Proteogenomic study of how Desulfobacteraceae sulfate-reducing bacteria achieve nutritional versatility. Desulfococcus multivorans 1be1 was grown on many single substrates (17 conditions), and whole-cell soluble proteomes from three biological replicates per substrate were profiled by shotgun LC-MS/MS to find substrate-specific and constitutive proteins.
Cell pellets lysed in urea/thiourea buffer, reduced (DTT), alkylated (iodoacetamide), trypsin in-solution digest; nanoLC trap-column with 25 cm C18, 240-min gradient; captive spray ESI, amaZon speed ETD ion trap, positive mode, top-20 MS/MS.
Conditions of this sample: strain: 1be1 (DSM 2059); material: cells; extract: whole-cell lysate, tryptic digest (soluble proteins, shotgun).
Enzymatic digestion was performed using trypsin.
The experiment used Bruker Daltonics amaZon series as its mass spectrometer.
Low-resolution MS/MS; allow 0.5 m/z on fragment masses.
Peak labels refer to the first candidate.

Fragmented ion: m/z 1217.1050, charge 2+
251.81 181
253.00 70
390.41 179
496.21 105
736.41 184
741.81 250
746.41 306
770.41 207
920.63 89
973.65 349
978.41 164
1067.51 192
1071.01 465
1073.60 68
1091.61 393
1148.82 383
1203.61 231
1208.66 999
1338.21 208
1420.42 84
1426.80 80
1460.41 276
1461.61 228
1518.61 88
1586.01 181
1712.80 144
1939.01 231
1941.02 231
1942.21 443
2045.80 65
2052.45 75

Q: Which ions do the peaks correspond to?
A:
m/z 746.41: y(6)
m/z 920.63: b(8)
m/z 973.65: y(9)
m/z 1067.51: b(9)
m/z 1148.82: y(20)^2+
m/z 1203.61: y(11)
m/z 1460.41: b(12)
m/z 1461.61: b(12) iso1
m/z 1712.80: y(15)
m/z 1939.01: y(17)

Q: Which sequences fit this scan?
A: HDEIPEQAFYMVGGIEEVLEK
Estimated probability: 99%

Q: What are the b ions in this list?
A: b8, b9 and b12.